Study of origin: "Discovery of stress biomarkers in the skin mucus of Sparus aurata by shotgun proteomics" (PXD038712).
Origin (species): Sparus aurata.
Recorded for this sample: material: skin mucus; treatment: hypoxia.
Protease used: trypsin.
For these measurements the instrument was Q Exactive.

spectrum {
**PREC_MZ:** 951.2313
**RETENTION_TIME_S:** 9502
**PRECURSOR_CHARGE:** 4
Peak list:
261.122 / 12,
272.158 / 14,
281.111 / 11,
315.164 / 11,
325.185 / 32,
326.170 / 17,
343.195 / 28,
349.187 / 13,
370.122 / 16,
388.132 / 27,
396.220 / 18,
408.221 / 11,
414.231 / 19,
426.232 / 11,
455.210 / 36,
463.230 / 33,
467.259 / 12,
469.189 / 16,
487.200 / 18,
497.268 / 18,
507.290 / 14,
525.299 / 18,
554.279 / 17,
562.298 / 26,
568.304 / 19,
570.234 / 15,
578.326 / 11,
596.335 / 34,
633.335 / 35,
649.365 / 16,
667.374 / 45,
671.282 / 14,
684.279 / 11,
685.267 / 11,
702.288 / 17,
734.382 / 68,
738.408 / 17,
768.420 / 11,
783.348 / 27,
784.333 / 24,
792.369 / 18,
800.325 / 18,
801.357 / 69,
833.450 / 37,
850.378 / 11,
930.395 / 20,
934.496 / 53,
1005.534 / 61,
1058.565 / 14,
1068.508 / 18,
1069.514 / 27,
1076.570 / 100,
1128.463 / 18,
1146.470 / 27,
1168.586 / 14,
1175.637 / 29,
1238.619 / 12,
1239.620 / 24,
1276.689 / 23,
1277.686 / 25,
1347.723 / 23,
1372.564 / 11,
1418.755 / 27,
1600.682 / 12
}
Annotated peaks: y3 = 349.187; y4 = 463.230; y5 = 562.298; y6 = 633.335; y7 = 734.382; y8 = 833.450; y9 = 934.496; y10 = 1005.534; y11 = 1076.570; y12 = 1175.637; y13 = 1276.689; y14 = 1347.723; y15 = 1418.755; b3 = 388.132; b4 = 487.200; b6 = 702.288; b7 = 801.357; b8 = 930.395; b10 = 1146.470; b12 = 1372.564; b14 = 1600.682; y8-H2O++ = 408.221; y11-H2O = 1058.565; b3-H2O = 370.122; b4-H2O = 469.189; b5-H2O = 570.234; b6-H2O = 684.279; b6-NH3 = 685.267; b7-H2O = 783.348; b7-NH3 = 784.333; b10-H2O = 1128.463; internal ATV = 272.158; internal VTN = 315.164; internal PEV = 326.170; internal VAAT = 343.195; internal VTNV = 414.231; internal EPEV = 455.210; internal PEVEV = 554.279; y13 iso1 = 1277.686
Sequence: EEEVTNVESEPEVEVAATVAATVAATVAATVTAVNMAK
Match probability: 99%
Other candidates: none
PTMs: none
Chemical formula: C161H269N41O62S
Calculated monoisotopic mass: 3800.8877 Da
Mass error: +2.2 ppm
Matched intensity: 70%
Bonds covered: 21 of 37
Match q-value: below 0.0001
From protein: Eukaryotic translation initiation factor 4 gamma, 1a (EIF4G1, A0A671UT41)
Residues: 450-487
Taxon: Sparus aurata